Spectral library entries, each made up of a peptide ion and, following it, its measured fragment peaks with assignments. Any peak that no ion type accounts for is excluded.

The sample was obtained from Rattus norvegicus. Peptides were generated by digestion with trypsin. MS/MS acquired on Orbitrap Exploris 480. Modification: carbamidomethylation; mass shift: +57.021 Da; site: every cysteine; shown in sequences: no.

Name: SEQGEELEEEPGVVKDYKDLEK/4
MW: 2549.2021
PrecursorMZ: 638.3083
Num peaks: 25
129.10 94 y1-H2O
136.08 17 immonium Y
147.11 20 y1
189.09 26 a2
217.08 20 b2
254.15 13 int PGV
276.16 8 y2
298.10 7 int GEE-H2O
316.11 6 int GEE
345.14 7 b3
353.22 6 int PGVV
389.24 9 y3
504.27 7 y4
531.20 8 b5
647.36 12 y11^2+
660.25 15 b6
795.42 10 y6
910.45 11 y7
1038.55 19 y8
1137.62 15 y9
1390.76 100 y12
1501.79 12 y13-H2O
1519.80 9 y13
1648.84 14 y14
1777.89 18 y15
Est. probability: 0.99

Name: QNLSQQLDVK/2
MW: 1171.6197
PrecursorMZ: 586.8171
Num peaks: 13
129.10 100 y1-H2O
147.11 47 y1
225.10 9 b2-H2O
226.08 10 b2-NH3
243.11 8 b2
246.18 25 y2
339.17 7 b3-NH3
361.21 9 y3
474.29 7 y4
577.81 9 precursor-H2O^2+
817.44 21 y7
909.44 13 b8-H2O
930.52 8 y8
Est. probability: 0.99